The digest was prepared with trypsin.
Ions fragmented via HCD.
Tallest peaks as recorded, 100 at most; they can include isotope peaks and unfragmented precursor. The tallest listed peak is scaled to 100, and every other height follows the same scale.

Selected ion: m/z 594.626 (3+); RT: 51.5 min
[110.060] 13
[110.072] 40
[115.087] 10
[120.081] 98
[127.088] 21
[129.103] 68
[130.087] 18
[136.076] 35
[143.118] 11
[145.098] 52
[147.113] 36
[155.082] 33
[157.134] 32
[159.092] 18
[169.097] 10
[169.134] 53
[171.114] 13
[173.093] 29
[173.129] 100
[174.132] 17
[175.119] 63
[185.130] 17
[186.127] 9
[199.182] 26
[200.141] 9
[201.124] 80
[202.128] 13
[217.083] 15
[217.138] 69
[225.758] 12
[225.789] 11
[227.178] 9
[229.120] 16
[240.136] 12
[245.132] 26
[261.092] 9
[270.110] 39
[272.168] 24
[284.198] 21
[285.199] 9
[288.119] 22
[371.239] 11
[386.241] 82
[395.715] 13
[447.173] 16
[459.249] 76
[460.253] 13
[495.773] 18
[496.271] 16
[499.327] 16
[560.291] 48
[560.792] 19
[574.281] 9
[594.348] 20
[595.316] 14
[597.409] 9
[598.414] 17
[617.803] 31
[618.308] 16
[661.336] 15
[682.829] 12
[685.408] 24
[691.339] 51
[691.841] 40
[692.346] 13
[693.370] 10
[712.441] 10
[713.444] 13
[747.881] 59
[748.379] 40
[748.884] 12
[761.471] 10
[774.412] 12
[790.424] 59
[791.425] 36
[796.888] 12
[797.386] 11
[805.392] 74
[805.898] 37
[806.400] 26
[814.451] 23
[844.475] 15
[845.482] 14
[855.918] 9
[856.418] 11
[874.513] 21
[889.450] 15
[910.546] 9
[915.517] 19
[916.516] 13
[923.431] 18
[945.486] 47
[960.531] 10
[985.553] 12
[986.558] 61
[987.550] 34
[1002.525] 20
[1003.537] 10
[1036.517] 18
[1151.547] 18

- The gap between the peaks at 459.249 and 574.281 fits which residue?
  Gap: 115.032 | Match: aspartate (D) | Residue mass: 115.027

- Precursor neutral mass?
  Multiplying (m/z − 1.00728) by 3 gives a neutral mass of 1780.856 Da.

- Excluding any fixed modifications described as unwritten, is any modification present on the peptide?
  Modifications to report: none.

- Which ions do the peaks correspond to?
  y1 = 175.119 | y3 = 459.249 | y4 = 574.281 | y7^2 = 495.773 | y8^2 = 560.291 | y9^2 = 617.803 | y10^2 = 691.339 | y11^2 = 747.881 | y12^2 = 805.392 | y13^2 = 855.918 | b2 = 173.093 | b3 = 288.119 | y10-NH3^2 = 682.829 | y12-NH3^2 = 796.888 | b2-H2O = 155.082 | b3-H2O = 270.110 | a2 = 145.098 | immonium H = 110.072 | immonium F = 120.081 | y3+i = 460.253 | y7^2+i = 496.271 | y8^2+i = 560.792 | y9^2+i = 618.308 | y10^2+i = 691.841 | y10^2+2i = 692.346 | y11^2+i = 748.379 | y11^2+2i = 748.884 | y12-NH3^2+i = 797.386 | y12^2+i = 805.898 | y12^2+2i = 806.400 | y13^2+i = 856.418

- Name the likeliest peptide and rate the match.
  ATDLFDEFRIDHFR (confidence 0.99)
Probable second peptide in the scan: TVAAMDLLVPR/2 at m/z 593.34, with b2 = 201.124 | y3 = 371.239 | y5 = 597.409 | y6 = 712.441 | y9 = 985.553